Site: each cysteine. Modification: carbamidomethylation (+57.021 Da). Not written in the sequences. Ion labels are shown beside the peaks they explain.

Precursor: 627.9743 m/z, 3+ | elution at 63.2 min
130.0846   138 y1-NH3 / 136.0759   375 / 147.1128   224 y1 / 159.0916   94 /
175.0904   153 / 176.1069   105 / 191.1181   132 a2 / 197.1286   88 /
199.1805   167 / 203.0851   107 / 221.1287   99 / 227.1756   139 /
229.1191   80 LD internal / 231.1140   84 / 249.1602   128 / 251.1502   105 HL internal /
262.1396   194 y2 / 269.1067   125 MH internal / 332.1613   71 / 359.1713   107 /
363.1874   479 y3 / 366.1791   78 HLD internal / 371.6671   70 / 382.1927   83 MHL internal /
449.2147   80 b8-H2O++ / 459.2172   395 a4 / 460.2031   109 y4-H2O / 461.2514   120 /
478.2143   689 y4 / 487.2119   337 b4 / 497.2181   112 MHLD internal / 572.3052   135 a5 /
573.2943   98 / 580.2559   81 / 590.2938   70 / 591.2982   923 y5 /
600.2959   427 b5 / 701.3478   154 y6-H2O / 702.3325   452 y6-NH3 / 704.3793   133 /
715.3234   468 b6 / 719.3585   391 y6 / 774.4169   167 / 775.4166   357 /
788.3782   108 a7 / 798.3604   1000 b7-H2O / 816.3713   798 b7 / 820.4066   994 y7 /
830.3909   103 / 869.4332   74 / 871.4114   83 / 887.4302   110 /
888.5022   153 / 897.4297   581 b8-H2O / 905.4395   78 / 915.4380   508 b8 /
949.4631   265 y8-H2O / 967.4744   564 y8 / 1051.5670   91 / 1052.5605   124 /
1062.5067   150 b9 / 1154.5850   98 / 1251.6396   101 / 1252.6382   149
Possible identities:
- AFMHLDTVFTQIDTDK (99%)
Modifications: none
Monoisotopic mass: 1880.8978 Da
Explained intensity: 74%
Bonds covered: 12 of 15
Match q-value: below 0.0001
Measured neutral mass: 1880.901 Da

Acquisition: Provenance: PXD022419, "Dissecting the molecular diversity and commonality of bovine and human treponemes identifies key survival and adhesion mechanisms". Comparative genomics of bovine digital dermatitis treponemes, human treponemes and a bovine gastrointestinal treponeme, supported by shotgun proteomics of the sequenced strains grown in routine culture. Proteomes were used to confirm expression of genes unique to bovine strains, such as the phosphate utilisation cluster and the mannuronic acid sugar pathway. Conditions of this sample: organism: Treponema phagedenis; material: cell pellet. Cleavage enzyme: trypsin. Data were collected on Q Exactive.